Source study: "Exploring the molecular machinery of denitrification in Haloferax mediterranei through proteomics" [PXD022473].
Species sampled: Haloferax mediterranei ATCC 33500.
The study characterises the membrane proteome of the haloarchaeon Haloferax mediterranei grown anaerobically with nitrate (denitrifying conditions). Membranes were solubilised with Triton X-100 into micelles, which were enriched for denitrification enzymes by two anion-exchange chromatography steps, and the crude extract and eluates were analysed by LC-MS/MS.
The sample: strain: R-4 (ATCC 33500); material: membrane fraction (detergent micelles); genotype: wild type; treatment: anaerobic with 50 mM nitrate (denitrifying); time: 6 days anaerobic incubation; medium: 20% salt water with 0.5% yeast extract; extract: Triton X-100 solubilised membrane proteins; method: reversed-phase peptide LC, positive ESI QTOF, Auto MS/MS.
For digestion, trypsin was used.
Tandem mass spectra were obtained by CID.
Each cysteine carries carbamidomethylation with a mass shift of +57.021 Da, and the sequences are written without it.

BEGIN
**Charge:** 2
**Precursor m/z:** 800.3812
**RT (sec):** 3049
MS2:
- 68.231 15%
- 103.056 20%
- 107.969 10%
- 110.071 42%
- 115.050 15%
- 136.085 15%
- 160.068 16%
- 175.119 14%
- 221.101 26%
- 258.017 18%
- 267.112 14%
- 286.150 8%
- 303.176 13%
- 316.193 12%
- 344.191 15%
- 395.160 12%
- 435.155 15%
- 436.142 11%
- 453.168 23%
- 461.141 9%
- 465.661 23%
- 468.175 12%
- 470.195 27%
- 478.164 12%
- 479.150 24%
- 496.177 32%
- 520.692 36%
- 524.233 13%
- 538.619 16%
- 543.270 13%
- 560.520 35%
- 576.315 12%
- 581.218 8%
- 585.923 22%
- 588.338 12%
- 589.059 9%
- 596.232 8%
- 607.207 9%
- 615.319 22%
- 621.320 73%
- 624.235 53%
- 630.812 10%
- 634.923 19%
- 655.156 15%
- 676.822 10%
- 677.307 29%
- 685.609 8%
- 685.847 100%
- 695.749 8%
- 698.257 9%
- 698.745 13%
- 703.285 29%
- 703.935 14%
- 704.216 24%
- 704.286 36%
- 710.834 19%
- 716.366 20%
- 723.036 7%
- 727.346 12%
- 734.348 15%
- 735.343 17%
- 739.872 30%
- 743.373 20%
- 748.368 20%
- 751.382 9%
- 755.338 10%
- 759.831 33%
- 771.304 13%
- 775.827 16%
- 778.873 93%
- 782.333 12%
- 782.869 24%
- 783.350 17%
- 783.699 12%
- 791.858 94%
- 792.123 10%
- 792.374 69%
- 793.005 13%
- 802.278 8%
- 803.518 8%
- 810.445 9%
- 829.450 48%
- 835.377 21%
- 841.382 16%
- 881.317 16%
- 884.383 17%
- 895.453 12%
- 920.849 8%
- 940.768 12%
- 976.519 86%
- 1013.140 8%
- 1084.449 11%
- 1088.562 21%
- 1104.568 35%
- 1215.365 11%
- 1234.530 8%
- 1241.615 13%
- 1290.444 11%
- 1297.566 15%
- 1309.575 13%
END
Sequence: (+43.01)-ADEHQFIENGLQR
ID confidence: 65%
Neutral mass: 1598.748 Da
Peak labels: {"175.12": "y1 +R", "303.18": "y2 +Q", "716.37": "y6", "829.45": "y7 +I", "976.52": "y8 +F", "1104.57": "y9 +Q", "621.32": "y10^2 +H", "685.85": "y11^2 +E", "115.05": "b1 +(+43.01)-A", "496.18": "b4 +DEH", "624.24": "b5 +Q", "771.30": "b6 +F", "884.38": "b7 +I", "1297.57": "b11", "286.15": "y2-NH3", "734.35": "y12-H2O^2", "478.16": "b4-H2O", "607.21": "b5-NH3", "791.86": "precursor-NH3^2", "110.07": "imm(H)"}